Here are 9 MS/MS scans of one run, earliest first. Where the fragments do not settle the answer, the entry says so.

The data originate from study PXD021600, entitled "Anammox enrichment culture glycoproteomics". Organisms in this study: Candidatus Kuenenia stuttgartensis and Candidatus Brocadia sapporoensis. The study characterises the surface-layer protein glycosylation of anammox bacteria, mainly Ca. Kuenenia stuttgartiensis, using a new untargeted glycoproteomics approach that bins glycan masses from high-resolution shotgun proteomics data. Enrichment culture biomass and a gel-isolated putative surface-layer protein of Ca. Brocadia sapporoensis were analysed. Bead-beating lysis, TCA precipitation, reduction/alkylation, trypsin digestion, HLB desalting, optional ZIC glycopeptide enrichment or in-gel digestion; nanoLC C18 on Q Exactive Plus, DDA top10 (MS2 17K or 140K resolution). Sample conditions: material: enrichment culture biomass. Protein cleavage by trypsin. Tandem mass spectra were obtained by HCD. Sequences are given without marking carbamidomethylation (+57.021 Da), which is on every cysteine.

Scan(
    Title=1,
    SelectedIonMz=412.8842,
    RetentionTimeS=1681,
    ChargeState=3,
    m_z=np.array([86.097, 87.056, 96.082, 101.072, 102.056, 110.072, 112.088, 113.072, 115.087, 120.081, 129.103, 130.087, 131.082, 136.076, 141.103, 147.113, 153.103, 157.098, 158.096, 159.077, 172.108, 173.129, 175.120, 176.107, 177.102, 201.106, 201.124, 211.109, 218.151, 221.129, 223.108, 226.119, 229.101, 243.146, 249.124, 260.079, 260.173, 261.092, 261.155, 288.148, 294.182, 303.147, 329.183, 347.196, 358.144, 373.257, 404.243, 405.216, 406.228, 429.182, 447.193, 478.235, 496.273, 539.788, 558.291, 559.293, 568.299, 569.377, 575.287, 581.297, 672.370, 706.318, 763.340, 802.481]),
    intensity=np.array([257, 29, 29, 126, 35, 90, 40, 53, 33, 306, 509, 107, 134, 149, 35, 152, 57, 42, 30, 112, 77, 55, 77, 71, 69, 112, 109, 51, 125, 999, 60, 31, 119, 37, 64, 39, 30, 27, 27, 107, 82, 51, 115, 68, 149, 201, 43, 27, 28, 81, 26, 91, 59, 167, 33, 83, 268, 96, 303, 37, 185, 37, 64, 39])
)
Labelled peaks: {"568.299": "y10++", "86.097": "imm(L/I)", "373.257": "y3", "672.370": "y6", "539.788": "y9++", "136.076": "imm(Y)", "131.082": "a2", "159.077": "b2", "559.293": "y10-H2O++", "172.108": "y1-NH3", "496.273": "y8++", "112.088": "imm(R-NH3)", "243.146": "y2-NH3", "558.291": "y5-NH3", "260.173": "y2", "406.228": "y7-NH3++"}
Putative IDs: {"TGSYRPSDLAR(me)": "75%"}

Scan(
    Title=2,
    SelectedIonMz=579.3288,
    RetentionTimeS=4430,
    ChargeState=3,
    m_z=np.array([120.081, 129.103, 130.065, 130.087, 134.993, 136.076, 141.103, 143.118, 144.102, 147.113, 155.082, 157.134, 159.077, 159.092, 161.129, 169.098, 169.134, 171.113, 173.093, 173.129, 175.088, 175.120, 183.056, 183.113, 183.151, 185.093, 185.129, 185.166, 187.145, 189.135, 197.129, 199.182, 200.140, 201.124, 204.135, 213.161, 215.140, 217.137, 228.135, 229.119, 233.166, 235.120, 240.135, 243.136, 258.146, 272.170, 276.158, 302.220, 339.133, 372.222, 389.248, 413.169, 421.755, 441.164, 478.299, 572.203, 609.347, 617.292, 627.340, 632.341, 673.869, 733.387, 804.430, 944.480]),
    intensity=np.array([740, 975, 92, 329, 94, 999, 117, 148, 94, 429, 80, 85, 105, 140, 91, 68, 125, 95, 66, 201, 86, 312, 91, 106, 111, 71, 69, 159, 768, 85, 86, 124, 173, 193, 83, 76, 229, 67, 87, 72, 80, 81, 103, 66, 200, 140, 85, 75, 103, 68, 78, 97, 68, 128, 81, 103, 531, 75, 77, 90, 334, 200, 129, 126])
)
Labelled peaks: {"136.076": "imm(Y)", "129.103": "y1-H2O", "120.081": "imm(F)", "609.347": "b10++", "147.113": "y1", "673.869": "b11++", "130.087": "y1-NH3", "258.146": "y2-H2O", "276.158": "y2", "478.299": "b8++", "627.340": "b5-NH3", "372.222": "b6++", "421.755": "b7++"}
Putative IDs: {"RRPYAVVLFDEIEK at M+1": "99%"}
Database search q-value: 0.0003 | Organism: Kuenenia stuttgartiensis | Residues whose order the peaks leave open: R1-V6, F9-D10

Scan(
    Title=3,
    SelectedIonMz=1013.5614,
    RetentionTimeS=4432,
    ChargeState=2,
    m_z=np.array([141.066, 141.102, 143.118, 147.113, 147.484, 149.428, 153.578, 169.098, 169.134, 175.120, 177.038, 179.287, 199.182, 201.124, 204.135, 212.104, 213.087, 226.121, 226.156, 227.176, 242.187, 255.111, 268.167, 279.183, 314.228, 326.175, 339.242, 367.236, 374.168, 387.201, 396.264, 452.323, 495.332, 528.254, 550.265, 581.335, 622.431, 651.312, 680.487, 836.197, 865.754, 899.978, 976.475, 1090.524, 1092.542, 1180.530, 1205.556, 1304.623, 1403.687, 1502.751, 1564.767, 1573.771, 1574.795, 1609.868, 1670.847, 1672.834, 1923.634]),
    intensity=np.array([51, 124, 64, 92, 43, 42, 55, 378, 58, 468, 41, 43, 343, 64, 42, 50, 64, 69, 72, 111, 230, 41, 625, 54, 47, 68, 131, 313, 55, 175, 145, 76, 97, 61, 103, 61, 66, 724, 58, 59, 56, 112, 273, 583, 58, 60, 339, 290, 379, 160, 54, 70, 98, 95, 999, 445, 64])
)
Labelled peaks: {"1670.847": "y15", "651.312": "y5", "268.167": "int PAV", "1090.524": "y9", "175.120": "y1", "1403.687": "y12", "169.098": "int PA", "199.182": "a2", "1205.556": "y10", "367.236": "int PAVV", "1304.623": "y11", "976.475": "y8", "242.187": "int LK", "387.201": "y3", "1502.751": "y13", "396.264": "int KPAV", "339.242": "int LKP", "141.102": "int PA-CO", "899.978": "y16++", "227.176": "b2", "550.265": "y4", "452.323": "b4", "226.156": "int KP", "326.175": "int PLD", "622.431": "b6", "213.087": "int PD", "581.335": "int PAVVVD", "212.104": "int NP"}
Putative IDs: {"LLKPAVVVDNPLDTYPDR at M+1": "99%"}
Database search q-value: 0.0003 | Organism: Kuenenia stuttgartiensis | Residues whose order the peaks leave open: P11-D13, P16-D17

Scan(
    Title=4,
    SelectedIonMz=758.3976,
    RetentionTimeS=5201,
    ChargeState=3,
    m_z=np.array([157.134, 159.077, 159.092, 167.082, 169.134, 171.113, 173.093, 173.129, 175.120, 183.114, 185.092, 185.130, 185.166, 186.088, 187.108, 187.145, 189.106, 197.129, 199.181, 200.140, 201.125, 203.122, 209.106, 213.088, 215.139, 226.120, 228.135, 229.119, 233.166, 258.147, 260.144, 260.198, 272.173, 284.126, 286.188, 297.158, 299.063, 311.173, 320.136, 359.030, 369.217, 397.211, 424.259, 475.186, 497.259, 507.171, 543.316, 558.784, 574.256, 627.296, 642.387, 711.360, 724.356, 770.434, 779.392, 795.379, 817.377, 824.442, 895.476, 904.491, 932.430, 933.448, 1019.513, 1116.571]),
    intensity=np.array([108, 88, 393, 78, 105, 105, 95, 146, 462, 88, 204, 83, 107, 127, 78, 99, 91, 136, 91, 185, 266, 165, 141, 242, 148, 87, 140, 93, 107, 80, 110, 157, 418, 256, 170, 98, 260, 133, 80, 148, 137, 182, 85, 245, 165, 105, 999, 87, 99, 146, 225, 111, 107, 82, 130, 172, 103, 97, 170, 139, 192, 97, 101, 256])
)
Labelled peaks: {"543.316": "y5", "284.126": "int PGE", "1116.571": "y10", "475.186": "int PDFD", "642.387": "y6", "397.211": "int PGEI", "260.198": "y2", "904.491": "y8", "311.173": "int PVN", "260.144": "b2", "1019.513": "y9", "574.256": "int PDFDV", "933.448": "b18-NH3++", "558.784": "y10++", "424.259": "int PVNL", "770.434": "b7", "258.147": "int SIG"}
Putative IDs: {"MKSPVNLSIGQPDFDVPGEIK at M+2": "80%", "MKSPVNLSIGQ(deam)PDFDVPGEIK at M+1": "5%"}

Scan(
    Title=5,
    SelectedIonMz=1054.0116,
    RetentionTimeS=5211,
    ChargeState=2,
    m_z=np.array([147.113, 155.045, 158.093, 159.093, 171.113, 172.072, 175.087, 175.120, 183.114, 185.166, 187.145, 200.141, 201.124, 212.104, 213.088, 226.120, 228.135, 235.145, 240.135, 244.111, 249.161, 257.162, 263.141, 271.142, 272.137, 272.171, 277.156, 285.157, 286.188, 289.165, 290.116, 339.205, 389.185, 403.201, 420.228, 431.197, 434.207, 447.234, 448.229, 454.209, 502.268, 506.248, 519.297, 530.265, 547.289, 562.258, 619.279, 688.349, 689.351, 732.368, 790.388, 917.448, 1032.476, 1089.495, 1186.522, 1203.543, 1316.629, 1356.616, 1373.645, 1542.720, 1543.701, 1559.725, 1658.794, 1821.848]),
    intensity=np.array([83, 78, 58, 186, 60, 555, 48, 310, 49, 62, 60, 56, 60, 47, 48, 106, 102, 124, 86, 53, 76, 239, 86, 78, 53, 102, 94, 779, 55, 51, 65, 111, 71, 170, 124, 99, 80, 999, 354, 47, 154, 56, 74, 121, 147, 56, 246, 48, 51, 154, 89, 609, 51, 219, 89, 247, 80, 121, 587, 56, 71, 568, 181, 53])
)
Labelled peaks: {"447.234": "y4", "285.157": "b3", "917.448": "y9", "1373.645": "y14", "1559.725": "y15", "172.072": "b2", "175.120": "y1", "1203.543": "y12", "619.279": "y6", "257.162": "a3", "1089.495": "y11", "159.093": "imm(W)", "1658.794": "y16", "732.368": "y7", "547.289": "b5", "235.145": "int YV-CO", "530.265": "b5-NH3", "228.135": "int NI", "431.197": "b4-NH3", "277.156": "int IY", "790.388": "b7", "1186.522": "y12-NH3", "263.141": "int YV", "1316.629": "y13", "155.045": "b2-NH3", "249.161": "int IY-CO", "519.297": "a5", "171.113": "int GL", "158.093": "y1-NH3", "200.141": "int NI-CO", "1542.720": "y15-NH3", "562.258": "y5", "272.137": "y2-NH3", "1821.848": "y17", "244.111": "int WG", "289.165": "y2", "1032.476": "y10"}
Putative IDs: {"GNIYVWGLNGDGQLGDGTNR at M+1": "99%"}
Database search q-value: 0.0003 | Residues whose order the peaks leave open: G1-N2, G12-Q13, G17-T18

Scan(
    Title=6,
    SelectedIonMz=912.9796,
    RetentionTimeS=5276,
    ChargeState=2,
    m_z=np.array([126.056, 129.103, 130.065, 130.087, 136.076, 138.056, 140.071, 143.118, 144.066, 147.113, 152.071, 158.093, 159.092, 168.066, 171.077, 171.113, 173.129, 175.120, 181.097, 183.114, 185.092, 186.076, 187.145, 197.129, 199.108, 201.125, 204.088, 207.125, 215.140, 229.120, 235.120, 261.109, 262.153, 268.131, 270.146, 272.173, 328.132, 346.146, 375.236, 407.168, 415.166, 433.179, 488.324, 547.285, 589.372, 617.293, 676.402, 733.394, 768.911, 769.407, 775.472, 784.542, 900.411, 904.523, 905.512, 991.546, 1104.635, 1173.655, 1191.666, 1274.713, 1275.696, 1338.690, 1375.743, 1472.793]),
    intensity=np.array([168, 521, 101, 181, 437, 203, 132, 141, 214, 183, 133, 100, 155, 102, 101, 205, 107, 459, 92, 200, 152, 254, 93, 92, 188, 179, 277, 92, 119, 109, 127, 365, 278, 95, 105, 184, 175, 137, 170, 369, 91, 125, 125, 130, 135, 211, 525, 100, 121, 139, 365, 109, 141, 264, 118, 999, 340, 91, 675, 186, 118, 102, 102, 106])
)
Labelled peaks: {"991.546": "y9", "1191.666": "y11", "676.402": "y6", "175.120": "y1", "775.472": "y7", "1104.635": "y10", "262.153": "y2", "904.523": "y8", "171.113": "int PT-CO", "183.114": "b2-H2O", "199.108": "int PT", "201.125": "b2", "328.132": "int PTM(ox)-H2O", "375.236": "y3", "185.092": "int SP", "769.407": "y14++ isotope", "346.146": "int PTM(ox)", "589.372": "y5", "488.324": "y4", "433.179": "int SPTM(ox)", "768.911": "y14++", "215.140": "int TL", "229.120": "int EV", "173.129": "a2", "270.146": "b3-H2O", "1375.743": "y13-CH4SO", "1338.690": "y12", "158.093": "y1-NH3", "187.145": "int TL-CO", "181.097": "int PT-H2O", "197.129": "int TL-H2O", "1173.655": "y11-H2O"}
Putative IDs: {"ISSPTM(ox)SLSEVSTLISR at M+1": "99%"}
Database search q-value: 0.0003 | Organism: Kuenenia stuttgartiensis | Residues whose order the peaks leave open: I1-S2, P4-T5

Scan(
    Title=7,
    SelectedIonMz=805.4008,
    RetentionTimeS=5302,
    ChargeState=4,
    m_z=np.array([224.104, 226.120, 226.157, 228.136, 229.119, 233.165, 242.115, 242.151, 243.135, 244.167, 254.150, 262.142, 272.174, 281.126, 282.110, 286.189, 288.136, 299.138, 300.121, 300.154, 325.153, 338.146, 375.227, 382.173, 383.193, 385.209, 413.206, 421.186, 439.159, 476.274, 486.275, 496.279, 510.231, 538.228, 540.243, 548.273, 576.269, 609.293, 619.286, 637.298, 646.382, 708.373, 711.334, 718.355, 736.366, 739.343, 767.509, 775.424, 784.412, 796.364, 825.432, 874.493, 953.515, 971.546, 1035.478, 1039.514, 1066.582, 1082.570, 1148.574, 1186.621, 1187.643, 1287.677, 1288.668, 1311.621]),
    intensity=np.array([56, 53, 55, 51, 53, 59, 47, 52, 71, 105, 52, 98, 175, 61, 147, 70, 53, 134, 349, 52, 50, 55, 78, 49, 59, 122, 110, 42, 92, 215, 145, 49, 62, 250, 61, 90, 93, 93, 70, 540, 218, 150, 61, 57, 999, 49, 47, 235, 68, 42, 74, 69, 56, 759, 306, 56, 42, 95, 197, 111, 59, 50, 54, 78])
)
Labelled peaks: {"736.366": "b7", "971.546": "y9", "637.298": "b6", "300.121": "int PSD", "1035.478": "b10", "538.228": "b5", "775.424": "y7", "646.382": "y6", "476.274": "y4", "1148.574": "b11", "708.373": "a7", "282.110": "int PSD-H2O", "486.275": "y9++", "299.138": "int GGPS", "413.206": "int PSDI", "262.142": "y2", "1082.570": "y10-NH3", "576.269": "int PSDIY", "439.159": "b4", "375.227": "y3", "1311.621": "b12", "619.286": "b6-H2O", "874.493": "y8", "510.231": "a5", "383.193": "int PVEG", "718.355": "b7-H2O", "224.104": "int GPS-H2O", "229.119": "int DI", "226.120": "int QP", "1287.677": "y12", "496.279": "int PVEGL", "242.115": "int GPS"}
Putative IDs: {"HGEDVVVPSDIYYGGPSGTTSQPVEGLTLDK at M+1": "99%"}
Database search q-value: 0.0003 | Organism: Kuenenia stuttgartiensis | Residues whose order the peaks leave open: H1-D4, P8-D10, Y13-T19, T20-Q22, G26-L27, D30-K31

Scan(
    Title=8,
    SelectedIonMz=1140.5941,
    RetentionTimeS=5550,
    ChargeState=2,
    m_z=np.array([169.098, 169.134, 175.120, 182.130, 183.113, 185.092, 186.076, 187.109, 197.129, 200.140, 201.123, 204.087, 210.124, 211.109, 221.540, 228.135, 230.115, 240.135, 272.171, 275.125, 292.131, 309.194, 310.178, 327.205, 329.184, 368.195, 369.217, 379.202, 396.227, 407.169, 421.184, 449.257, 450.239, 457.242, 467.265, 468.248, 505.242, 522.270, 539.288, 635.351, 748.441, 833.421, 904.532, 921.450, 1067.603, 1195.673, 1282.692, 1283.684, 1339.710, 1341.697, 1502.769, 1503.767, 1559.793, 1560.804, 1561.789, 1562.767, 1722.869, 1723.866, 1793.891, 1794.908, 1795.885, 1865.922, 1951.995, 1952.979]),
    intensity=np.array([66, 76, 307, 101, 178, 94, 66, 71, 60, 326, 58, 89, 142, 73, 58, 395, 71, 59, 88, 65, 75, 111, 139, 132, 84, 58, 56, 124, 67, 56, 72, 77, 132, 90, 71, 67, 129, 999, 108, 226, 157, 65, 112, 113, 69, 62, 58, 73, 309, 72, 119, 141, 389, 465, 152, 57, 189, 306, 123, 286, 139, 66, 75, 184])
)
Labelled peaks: {"522.270": "y4", "1560.804": "y14 isotope", "228.135": "b2", "1559.793": "y14", "200.140": "a2", "1339.710": "y12", "175.120": "y1", "1723.866": "y15 isotope", "1794.908": "y16 isotope", "635.351": "y5", "1722.869": "y15", "748.441": "y6", "210.124": "b2-H2O", "1503.767": "y13 isotope", "310.178": "b3-NH3", "327.205": "b3", "505.242": "y4-NH3", "1793.891": "y16", "1502.769": "y13", "921.450": "b9-H2O", "904.532": "y8", "309.194": "b3-H2O", "539.288": "b6-NH3", "329.184": "int VSAA", "292.131": "int QY", "1283.684": "y11 isotope", "211.109": "b2-NH3", "230.115": "int SAA", "187.109": "int VS", "467.265": "b5-H2O", "1067.603": "y9", "468.248": "b5-NH3", "396.227": "b4-H2O", "169.098": "int VS-H2O", "1282.692": "y11"}
Putative IDs: {"QVVSAAYGYGSQYGVLLPYSR at M+2": "99%"}
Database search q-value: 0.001 | Residues whose order the peaks leave open: Q1-V2, S4-A5, S11-Q12, G14-V15, P18-S20

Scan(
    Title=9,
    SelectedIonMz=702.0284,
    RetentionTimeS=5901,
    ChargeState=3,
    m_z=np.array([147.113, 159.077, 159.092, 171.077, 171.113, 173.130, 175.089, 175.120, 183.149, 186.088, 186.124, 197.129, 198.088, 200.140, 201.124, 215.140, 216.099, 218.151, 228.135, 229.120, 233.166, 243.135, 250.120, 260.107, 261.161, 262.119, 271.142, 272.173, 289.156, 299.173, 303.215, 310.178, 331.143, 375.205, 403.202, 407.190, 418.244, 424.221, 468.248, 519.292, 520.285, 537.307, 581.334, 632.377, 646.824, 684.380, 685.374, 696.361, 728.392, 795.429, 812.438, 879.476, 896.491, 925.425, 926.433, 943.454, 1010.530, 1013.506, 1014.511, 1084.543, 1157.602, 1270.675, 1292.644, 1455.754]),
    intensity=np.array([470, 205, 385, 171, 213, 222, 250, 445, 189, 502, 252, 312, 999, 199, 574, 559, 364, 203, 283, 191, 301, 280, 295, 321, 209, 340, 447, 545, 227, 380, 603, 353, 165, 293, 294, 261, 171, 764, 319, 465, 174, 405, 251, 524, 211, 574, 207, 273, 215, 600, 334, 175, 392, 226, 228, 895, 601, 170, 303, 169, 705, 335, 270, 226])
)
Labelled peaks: {"198.088": "b3-H2O", "1157.602": "y9", "303.215": "y2", "1010.530": "y8", "795.429": "y6", "632.377": "y5", "147.113": "y1", "519.292": "y4", "896.491": "y7", "299.173": "int LGQ", "216.099": "b3", "1270.675": "y10", "1014.511": "y18-H2O++", "375.205": "int LFN", "1455.754": "y12", "728.392": "y12++", "159.077": "b2", "418.244": "y3"}
Putative IDs: {"GTGMTSLGQLFNTYITDRK at M+1": "99%"}
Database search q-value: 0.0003 | Residues whose order the peaks leave open: G1-T2, M4-L7, G8-Q9